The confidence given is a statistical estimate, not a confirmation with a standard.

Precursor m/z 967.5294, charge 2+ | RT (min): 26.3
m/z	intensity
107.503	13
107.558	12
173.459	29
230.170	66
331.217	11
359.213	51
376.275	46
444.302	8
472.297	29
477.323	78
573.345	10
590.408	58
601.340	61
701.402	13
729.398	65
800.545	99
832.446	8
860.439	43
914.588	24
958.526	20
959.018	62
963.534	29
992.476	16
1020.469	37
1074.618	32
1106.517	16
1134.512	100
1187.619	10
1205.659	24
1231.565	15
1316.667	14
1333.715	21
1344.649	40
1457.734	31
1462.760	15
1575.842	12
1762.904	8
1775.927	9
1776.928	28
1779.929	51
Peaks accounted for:
ion	m/z
intact tag	230.170
a1+	331.217
b1+	359.213
y1+	376.275
a2+	444.302
b2+	472.297
y2+	477.323
a3+	573.345
y3+	590.408
b3+	601.340
a4+	701.402
b4+	729.398
y5+	800.545
a5+	832.446
b5+	860.439
y6+	914.588
precursor-H2O++	958.526
precursor-NH3++	959.018
a6+	992.476
b6+	1020.469
y7+	1074.618
a7+	1106.517
b7+	1134.512
y8+	1205.659
b8+	1231.565
y9+	1333.715
b9+	1344.649
b10+	1457.734
y10+	1462.760
y11+	1575.842
Rank 1: (+229.16)-ELEQMC(+57.02)NPIITK(+229.16)
Confidence: 0.99
Close rivals: none in contention
Mods: a TMT 6/10/11-plex tag on the N-terminus, carbamidomethylation on C6 and a TMT 6/10/11-plex tag on K12
Molecular formula: C78[13C]8H146N18[15N]2O25S2
Calculated monoisotopic mass: 1933.0419 Da
Precursor error: +1.2 ppm
Share of listed intensity explained: 85%
Bonds covered: 11 of 11
Taxon: Homo sapiens
Neutral mass: 1933.044 Da

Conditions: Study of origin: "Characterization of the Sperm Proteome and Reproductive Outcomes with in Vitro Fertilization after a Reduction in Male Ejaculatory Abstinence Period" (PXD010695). Source species: Homo sapiens. Conditions of this sample: material: sperm from semen; clinical group: normal. Cleaved with trypsin. The measurements used Orbitrap Fusion as the mass spectrometer and HCD for fragmentation.